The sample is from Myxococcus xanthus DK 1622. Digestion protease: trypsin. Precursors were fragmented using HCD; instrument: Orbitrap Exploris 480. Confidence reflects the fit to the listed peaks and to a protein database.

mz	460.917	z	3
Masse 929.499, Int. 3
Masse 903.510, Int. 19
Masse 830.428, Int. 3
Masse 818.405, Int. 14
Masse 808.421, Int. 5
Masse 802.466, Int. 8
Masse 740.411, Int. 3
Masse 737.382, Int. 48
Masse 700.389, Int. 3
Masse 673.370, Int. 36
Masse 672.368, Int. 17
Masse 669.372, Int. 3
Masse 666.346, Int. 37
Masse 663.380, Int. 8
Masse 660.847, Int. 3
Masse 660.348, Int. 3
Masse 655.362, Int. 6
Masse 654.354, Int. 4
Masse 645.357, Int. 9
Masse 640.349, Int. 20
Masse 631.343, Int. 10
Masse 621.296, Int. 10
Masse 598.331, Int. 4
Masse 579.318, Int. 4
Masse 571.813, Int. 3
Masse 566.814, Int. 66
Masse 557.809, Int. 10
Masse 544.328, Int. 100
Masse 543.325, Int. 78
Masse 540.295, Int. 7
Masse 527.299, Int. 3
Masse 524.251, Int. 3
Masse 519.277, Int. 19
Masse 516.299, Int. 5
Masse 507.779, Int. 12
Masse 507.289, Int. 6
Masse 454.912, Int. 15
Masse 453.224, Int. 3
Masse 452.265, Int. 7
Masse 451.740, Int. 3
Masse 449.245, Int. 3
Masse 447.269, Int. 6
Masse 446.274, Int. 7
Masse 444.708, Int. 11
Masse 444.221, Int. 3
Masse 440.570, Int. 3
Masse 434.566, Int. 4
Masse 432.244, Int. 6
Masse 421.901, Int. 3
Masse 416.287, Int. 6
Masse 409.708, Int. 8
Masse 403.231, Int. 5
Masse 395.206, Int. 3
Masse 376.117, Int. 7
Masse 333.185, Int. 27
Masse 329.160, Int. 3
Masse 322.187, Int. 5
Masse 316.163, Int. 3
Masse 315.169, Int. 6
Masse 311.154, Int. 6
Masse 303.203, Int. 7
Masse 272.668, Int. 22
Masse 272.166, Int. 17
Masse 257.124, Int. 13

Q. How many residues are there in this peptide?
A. 12 amino acid residues.

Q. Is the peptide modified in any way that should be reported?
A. None.

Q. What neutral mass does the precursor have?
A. Subtract 1.00728 from the m/z and multiply the result by 3: 1379.729 Da.

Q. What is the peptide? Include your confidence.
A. TFTQTKEELVGK (prob. 99%)

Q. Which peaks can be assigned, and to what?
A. 303.20 is y3 | 409.71 is b7-H2O 2+ | 416.29 is y4 | 452.27 is y8 2+ | 454.91 is parent-H2O 3+ | 507.29 is y9-H2O 2+ | 507.78 is y9-NH3 2+ | 557.81 is y10-H2O 2+ | 566.81 is y10 2+ | 631.34 is y11-H2O 2+ | 640.35 is y11 2+ | 802.47 is y7 | 818.41 is b7-H2O | 903.51 is y8
Likely interfering peptide: DMEPIGTR (2+), giving 333.19 is y3 | 376.12 is b3 | 446.27 is y4 | 543.33 is y5 | 672.37 is y6